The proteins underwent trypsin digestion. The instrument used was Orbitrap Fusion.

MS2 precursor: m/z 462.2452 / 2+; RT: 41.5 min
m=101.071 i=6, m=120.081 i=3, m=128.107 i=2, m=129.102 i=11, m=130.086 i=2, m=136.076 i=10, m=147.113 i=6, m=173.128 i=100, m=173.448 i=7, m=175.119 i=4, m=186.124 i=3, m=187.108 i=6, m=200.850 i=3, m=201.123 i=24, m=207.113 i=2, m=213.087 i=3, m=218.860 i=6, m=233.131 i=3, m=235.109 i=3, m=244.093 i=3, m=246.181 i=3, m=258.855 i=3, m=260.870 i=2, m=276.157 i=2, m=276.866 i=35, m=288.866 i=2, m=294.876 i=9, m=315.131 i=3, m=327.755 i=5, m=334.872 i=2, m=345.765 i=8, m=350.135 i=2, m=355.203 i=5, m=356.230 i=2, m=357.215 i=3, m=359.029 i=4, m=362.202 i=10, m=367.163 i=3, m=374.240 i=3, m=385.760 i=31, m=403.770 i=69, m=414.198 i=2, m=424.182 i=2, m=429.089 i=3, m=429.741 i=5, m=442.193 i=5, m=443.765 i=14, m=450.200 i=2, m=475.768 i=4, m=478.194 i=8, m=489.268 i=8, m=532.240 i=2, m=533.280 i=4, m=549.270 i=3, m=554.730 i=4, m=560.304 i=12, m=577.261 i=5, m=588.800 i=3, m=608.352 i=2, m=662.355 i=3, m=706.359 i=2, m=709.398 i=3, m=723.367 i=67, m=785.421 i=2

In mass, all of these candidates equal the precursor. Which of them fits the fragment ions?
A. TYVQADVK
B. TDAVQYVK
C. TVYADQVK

The answer is C. Matches (b and y ions) = 3 for A, 2 for B and 7 for C.

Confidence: 99%
Identified fragments: y1 at 147.113; y2 at 246.181; y3 at 374.240; y4 at 489.268; y5 at 560.304; y6 at 723.367; b2 at 201.123; y1-H2O at 129.102; y1-NH3 at 130.086; y3-H2O at 356.230; y3-NH3 at 357.215; b5-H2O at 532.240; a2 at 173.128; int(YA-CO) at 207.113; int(YA) at 235.109; int(DQ) at 244.093; int(ADQ) at 315.131; int(YAD) at 350.135; int(ADQV) at 414.198; int(YADQ) at 478.194; Q immonium at 101.071; Y immonium at 136.076